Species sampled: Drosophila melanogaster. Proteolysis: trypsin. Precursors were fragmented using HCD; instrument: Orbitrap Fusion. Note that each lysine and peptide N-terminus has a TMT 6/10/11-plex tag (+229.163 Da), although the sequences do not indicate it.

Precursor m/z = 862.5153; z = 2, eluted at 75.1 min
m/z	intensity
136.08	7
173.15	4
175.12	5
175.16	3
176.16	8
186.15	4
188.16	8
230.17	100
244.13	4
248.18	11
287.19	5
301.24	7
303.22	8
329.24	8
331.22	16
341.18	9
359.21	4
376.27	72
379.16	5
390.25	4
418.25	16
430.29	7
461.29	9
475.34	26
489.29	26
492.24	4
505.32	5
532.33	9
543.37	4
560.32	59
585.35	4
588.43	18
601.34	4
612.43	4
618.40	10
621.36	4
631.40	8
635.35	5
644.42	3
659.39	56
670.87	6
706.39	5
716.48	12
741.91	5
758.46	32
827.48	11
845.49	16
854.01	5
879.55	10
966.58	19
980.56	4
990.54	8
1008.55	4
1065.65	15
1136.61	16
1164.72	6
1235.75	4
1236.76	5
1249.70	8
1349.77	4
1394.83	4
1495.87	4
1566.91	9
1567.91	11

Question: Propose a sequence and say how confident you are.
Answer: TSAAVVSYQLVK
Chance of being right: 90%
Other contenders: none

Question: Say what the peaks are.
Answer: 136.08 -> Imm-Y, 230.17 -> cleaved tag, 303.22 -> a1, 331.22 -> b1, 376.27 -> y1, 379.16 -> int. SYQ, 390.25 -> a2, 418.25 -> b2, 461.29 -> a3, 475.34 -> y2, 489.29 -> b3, 492.24 -> int. SYQL, 532.33 -> a4, 560.32 -> b4, 588.43 -> y3, 631.40 -> a5, 659.39 -> b5, 716.48 -> y4, 758.46 -> b6, 827.48 -> b7-H2O, 845.49 -> b7, 879.55 -> y5, 966.58 -> y6, 980.56 -> a8, 990.54 -> b8-H2O, 1008.55 -> b8, 1065.65 -> y7, 1136.61 -> b9, 1164.72 -> y8, 1235.75 -> y9, 1236.76 -> y9 isotope, 1249.70 -> b10

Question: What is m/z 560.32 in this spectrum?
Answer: m/z 560.32 is identified as b4, representing the first 4 residues (TSAA), charge 1+.

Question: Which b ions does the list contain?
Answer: b1, b2, b3, b4, b5, b6, b7, b8, b9 and b10.